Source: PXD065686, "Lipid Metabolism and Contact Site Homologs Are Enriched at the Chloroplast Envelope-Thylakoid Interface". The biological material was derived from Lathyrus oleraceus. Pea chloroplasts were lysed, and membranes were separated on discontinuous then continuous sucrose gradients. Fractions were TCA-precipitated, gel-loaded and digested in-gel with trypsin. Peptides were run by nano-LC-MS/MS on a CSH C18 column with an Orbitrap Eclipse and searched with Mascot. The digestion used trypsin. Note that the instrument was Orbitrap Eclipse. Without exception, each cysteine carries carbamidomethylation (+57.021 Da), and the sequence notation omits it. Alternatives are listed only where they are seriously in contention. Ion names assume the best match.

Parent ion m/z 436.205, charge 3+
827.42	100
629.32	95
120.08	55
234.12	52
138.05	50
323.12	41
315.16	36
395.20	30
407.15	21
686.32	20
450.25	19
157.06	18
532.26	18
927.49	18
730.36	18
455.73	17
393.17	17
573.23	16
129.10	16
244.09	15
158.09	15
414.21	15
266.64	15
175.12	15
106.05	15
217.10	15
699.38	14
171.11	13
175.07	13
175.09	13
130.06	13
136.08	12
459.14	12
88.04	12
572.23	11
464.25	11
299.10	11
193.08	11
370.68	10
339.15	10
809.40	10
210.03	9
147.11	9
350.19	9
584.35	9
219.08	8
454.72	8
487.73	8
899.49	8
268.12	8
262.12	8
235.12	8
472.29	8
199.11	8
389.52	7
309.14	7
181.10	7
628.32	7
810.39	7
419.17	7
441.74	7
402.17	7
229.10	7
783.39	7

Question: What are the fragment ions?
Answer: 827.42 y7, 629.32 y5, 120.08 immonium F, 234.12 a2, 315.16 y5++, 395.20 y3, 532.26 y4, 730.36 y6, 455.73 y8-CH4SO++, 158.09 y1-NH3, 414.21 y7++, 266.64 y4++, 175.12 y1, 171.11 int(PT-CO), 136.08 immonium Y, 809.40 y7-H2O, 219.08 int(AM[+15.9949]), 487.73 y8++, 262.12 b2, 235.12 int(PH), 199.11 int(PT), 181.10 int(PT-H2O), 810.39 y7-NH3

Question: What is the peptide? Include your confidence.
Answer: NFAM[+15.9949]PTPHGYR (prob. 99%)

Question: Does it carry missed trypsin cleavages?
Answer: Missed sites: 0.